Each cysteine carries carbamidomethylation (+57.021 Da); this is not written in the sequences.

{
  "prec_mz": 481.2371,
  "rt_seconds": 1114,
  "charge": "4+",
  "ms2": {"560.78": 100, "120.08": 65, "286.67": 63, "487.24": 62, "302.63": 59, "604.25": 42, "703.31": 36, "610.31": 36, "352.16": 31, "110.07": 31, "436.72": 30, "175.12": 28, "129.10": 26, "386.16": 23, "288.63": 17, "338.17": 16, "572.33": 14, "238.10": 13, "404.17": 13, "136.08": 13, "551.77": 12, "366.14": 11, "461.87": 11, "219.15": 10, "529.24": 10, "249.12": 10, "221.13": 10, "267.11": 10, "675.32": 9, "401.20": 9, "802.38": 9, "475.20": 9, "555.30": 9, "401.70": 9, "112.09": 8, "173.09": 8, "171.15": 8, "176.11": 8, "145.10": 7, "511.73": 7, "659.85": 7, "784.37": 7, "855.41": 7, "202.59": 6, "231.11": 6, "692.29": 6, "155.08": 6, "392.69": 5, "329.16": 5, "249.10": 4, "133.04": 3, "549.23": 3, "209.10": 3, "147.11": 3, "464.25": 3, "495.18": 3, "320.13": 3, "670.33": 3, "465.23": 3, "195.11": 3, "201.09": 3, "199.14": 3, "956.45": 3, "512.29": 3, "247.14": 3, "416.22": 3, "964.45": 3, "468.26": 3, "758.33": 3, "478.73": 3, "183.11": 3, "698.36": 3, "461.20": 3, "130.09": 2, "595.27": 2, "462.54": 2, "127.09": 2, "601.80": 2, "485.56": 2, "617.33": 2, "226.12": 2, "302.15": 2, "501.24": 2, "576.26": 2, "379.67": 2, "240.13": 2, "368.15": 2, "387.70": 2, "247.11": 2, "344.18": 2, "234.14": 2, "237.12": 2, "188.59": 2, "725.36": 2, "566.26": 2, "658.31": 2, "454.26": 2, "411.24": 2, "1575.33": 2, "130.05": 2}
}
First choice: HEHAEVVFTANDSGPRR
Confidence: confident
Other contenders: none
Modifications: none
Chemical formula: C81H124N28O27
Calculated mass: 1920.9191 Da
Precursor mass error: +0.1 ppm
Bonds covered: 12 of 16
Species: Homo sapiens
Residues whose order the peaks leave open: H1-E2, S13-R16
What each peak is: 175.12 y1; 572.33 y5; 286.67 y5++; 344.18 y6++; 401.20 y7++; 436.72 y8++; 487.24 y9++; 560.78 y10++; 610.31 y11++; 659.85 y12++; 267.11 b2; 404.17 b3; 202.59 b3++; 475.20 b4; 238.10 b4++; 604.25 b5; 302.63 b5++; 703.31 b6; 352.16 b6++; 802.38 b7; 401.70 b7++; 411.24 y3-NH3; 468.26 y4-NH3; 555.30 y5-NH3; 670.33 y6-NH3; 855.41 y8-NH3; 956.45 y9-NH3; 478.73 y9-NH3++; 551.77 y10-H2O++; 601.80 y11-NH3++; 249.10 b2-H2O; 386.16 b3-H2O; 784.37 b7-H2O; 392.69 b7-H2O++; 675.32 a6; 127.09 int(GP-CO); 145.10 int(TA-CO); 155.08 int(GP); 171.15 int(VV-CO); 173.09 int(TA); 199.14 int(VV); 201.09 int(AE); 209.10 int(HA); 219.15 int(VF-CO); 221.13 int(FT-CO); 231.11 int(FT-H2O); 247.14 int(VF); 249.12 int(FT); 110.07 immonium H; 112.09 immonium R-NH3; 120.08 immonium F

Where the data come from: Material from Homo sapiens was analysed. Sample conditions: material: urine; clinical group: healthy; extract: protein fraction (ultrafiltration retentate, digested); fraction: fraction 7-9; method: LC-MS/MS, Q Exactive. Fragmentation type: HCD.